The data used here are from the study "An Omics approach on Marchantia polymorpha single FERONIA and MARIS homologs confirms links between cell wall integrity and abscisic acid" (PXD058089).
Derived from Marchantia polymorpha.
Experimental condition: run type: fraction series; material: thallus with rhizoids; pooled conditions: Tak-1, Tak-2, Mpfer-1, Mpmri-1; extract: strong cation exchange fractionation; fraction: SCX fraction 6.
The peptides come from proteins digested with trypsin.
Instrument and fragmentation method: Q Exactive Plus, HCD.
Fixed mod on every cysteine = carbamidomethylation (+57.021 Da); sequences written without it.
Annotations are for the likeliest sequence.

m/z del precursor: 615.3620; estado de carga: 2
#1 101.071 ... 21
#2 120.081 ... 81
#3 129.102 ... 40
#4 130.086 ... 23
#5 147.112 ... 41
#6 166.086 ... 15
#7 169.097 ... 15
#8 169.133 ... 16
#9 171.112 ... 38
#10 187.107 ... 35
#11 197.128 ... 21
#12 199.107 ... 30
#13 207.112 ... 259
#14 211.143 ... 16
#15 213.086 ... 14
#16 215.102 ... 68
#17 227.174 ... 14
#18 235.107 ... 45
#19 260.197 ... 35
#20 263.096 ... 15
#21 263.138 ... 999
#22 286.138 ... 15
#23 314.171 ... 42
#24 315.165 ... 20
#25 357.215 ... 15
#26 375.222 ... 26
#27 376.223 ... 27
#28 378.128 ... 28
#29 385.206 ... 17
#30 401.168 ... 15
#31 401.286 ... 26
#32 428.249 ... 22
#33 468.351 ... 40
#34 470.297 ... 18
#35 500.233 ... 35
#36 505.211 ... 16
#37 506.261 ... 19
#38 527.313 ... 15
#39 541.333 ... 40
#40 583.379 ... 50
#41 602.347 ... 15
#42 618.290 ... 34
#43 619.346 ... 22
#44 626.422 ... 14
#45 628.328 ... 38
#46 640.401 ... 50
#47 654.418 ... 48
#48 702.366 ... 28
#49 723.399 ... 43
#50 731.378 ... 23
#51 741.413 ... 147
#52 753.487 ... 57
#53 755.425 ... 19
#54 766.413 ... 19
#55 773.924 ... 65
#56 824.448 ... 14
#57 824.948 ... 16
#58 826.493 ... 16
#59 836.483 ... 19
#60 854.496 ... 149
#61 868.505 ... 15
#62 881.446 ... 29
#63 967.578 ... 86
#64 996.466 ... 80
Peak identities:
imm F	120.08
y1	166.09
VA internal	171.11
a2	187.11
IP internal	211.14
b2	215.10
LI internal	227.17
y2	263.14
DVA internal	286.14
b3	314.17
ADK internal	315.17
a4	357.22
y3	376.22
b4	385.21
DVAD internal	401.17
ADKL internal	428.25
KLII internal	468.35
DKLI internal	470.30
b5	500.23
b6	628.33
b7-18	723.40
b7	741.41
b8-18	836.48
b8	854.50
b9	967.58
Putative peptide: VDVADKLIIPF [very strong]
Elemental formula: C59H96N12O16 | Calculated mass: 1228.7067 Da | Precursor mass error: +2.2 ppm | Backbone bonds with an ion: 9 of 10 | Measured neutral mass: 1228.709 Da | Cleavage: one end was not made by the enzyme | Residues whose order the peaks leave open: V1-D2